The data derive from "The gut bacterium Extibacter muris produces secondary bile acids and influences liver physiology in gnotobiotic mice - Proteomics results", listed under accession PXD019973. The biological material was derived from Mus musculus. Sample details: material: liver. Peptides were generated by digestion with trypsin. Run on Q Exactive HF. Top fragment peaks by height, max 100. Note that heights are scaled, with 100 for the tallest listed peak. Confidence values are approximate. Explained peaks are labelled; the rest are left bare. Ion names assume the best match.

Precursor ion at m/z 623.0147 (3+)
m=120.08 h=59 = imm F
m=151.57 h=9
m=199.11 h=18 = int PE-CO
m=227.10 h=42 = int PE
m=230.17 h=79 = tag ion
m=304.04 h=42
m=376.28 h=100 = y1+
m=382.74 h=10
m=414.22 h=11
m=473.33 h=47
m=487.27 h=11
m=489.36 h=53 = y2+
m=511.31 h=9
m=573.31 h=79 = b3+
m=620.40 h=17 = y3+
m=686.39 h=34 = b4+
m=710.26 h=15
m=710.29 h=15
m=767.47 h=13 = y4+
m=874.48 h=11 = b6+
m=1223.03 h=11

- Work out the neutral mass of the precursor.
  Using (m/z − 1.00728) × 3, the mass is 1866.022 Da.

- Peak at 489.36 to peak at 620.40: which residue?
  The two peaks differ by 131.04; this matches methionine (M), residue mass 131.04.

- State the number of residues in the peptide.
  The peptide has 12 residues.

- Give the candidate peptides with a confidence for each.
  1) [TMT6plex]-DIDITSPEFMIK[TMT6plex] (prob. 99%)

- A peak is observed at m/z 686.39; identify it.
  At m/z 686.39: b4+, corresponding to the first 4 residues (DIDI), charge 1+.

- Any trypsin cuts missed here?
  None.

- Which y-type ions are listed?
  y1, y2, y3 and y4.